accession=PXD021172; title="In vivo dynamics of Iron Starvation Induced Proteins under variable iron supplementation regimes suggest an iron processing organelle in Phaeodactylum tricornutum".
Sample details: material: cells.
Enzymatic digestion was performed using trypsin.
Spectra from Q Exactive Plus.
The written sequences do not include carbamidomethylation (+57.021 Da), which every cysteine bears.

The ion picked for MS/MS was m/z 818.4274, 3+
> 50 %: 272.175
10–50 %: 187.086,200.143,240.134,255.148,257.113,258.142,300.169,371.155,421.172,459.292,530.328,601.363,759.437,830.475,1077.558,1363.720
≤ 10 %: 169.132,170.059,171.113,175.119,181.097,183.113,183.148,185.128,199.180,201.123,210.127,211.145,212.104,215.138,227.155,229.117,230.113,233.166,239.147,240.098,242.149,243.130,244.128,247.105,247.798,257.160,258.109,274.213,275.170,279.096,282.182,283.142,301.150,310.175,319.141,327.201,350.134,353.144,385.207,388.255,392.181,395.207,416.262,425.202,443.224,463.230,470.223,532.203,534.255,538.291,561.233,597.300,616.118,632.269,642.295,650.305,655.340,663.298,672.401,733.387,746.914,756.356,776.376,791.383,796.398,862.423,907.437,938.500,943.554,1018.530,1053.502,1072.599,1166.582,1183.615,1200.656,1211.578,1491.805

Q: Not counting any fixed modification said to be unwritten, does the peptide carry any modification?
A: No, nothing to report.

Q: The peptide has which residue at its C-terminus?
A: Lysine, i.e. K.

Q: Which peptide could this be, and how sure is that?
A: WIYDAALEKYQELASAAAALQK
Conf.: 99%

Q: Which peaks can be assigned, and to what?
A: 275.170 = y2 | 388.255 = y3 | 459.292 = y4 | 530.328 = y5 | 601.363 = y6 | 672.401 = y7 | 759.437 = y8 | 830.475 = y9 | 943.554 = y10 | 1072.599 = y11 | 1200.656 = y12 | 1363.720 = y13 | 1491.805 = y14 | 938.500 = y18^2 | 1077.558 = y20^2 | 300.169 = b2 | 463.230 = b3 | 257.160 = y2-H2O | 258.142 = y2-NH3 | 1183.615 = y12-NH3 | 272.175 = a2 | 185.128 = internal-AL | 212.104 = internal-ASA-H2O | 230.113 = internal-ASA | 240.098 = internal-QE-H2O | 242.149 = internal-LQ | 258.109 = internal-QE | 279.096 = internal-YD | 301.150 = internal-ASAA | 327.201 = internal-AAAL | 350.134 = internal-YDA | 385.207 = internal-AALE | 392.181 = internal-IYD | 421.172 = internal-YQE | 534.255 = internal-YQEL

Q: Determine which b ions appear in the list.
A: b2 and b3.

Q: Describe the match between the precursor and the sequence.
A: The error is -1.4 ppm relative to the theoretical m/z of 818.4286.

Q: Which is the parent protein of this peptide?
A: Haloacid dehalogenase-like hydrolase (PHATRDRAFT_47922, B7G5D1), residues 271 to 292.

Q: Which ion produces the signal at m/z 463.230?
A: m/z 463.230, ion b3, the first 3 residues (WIY), charge 1+.